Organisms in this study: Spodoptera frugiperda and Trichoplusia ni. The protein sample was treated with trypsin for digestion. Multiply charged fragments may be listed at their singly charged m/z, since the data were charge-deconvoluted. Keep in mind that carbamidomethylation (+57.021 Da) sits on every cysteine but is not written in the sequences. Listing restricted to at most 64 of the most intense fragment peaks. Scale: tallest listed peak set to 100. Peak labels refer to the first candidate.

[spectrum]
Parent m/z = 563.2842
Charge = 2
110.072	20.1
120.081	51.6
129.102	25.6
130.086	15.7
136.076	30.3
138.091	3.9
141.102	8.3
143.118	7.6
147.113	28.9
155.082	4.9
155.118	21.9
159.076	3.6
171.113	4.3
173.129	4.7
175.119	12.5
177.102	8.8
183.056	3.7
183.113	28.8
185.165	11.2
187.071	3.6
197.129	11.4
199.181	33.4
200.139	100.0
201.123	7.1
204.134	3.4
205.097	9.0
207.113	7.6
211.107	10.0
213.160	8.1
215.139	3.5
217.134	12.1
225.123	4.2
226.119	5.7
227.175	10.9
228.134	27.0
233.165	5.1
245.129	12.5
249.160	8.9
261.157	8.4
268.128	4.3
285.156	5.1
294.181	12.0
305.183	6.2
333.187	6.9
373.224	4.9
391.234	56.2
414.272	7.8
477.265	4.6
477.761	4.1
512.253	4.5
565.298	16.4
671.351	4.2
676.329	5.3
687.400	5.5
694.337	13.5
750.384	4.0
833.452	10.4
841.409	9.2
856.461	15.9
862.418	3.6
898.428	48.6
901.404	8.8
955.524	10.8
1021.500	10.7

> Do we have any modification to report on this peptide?
No, nothing to report.

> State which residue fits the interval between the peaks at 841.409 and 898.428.
The observed gap, 57.019, agrees with the residue mass of glycine (G), 57.021.

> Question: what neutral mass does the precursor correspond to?
M = (m/z − 1.00728) × 2 = 1124.554 Da.

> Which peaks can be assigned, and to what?
a2 200.139; y3 391.234; immonium F 120.081; y8 898.428; y1 147.113; b2 228.134; y1-H2O 129.102; y5 565.298; y1-NH3 130.086; y6 694.337; internal PF 245.129; internal PF-CO 217.134; y2 294.181; b2-NH3 211.107; y7 841.409; internal GF 205.097; internal GF-CO 177.102; internal LG-CO 143.118; y6-H2O 676.329; b3 285.156; y3-H2O 373.224; internal LG 171.113; b3-NH3 268.128

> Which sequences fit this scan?
NLGFESSPFK
Confidence: very strong

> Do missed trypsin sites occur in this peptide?
No missed sites.

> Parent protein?
Phosphatidylinositol 4-kinase beta (LOC118268102, A0A9R0EC43, Spodoptera frugiperda), residues 704 to 713 (not unique: other genes encoding it, 1).

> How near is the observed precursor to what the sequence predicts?
The deviation from the calculated m/z of 563.2824 is +3.2 ppm.